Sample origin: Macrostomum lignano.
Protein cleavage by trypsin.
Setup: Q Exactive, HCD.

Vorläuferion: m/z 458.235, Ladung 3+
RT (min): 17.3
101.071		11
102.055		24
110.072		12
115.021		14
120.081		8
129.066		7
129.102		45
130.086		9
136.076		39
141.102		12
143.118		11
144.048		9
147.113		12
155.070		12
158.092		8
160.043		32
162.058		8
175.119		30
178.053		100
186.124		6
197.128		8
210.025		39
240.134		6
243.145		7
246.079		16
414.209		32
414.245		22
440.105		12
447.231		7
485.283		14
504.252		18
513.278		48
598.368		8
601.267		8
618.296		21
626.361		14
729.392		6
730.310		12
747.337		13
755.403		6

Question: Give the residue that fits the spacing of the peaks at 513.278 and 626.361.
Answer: The spacing of 113.083 matches leucine or isoleucine (L/I), whose residue mass is 113.084.

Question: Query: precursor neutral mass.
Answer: Mass (neutral) 1371.683 Da, computed as (m/z − 1.00728) × 3.

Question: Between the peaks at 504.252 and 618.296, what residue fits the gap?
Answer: Delta = 114.044; match: asparagine (N) (residue mass 114.043).

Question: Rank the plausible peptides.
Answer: ARGEVIENGSNAR
ID confidence: secure, 99%

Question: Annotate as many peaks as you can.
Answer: y1 (175.119), y4 (447.231), y5 (504.252), y6 (618.296), y7 (747.337), b4 (414.209), b5 (513.278), b6 (626.361), b7 (755.403), y1-NH3 (158.092), y6-NH3 (601.267), y7-NH3 (730.310), a5 (485.283), a6 (598.368), imm(E) (102.055)

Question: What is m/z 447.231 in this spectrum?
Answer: m/z 447.231 is labelled y4, which refers to the last 4 residues (SNAR), charge 1+.

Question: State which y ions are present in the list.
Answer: y1, y4, y5, y6 and y7.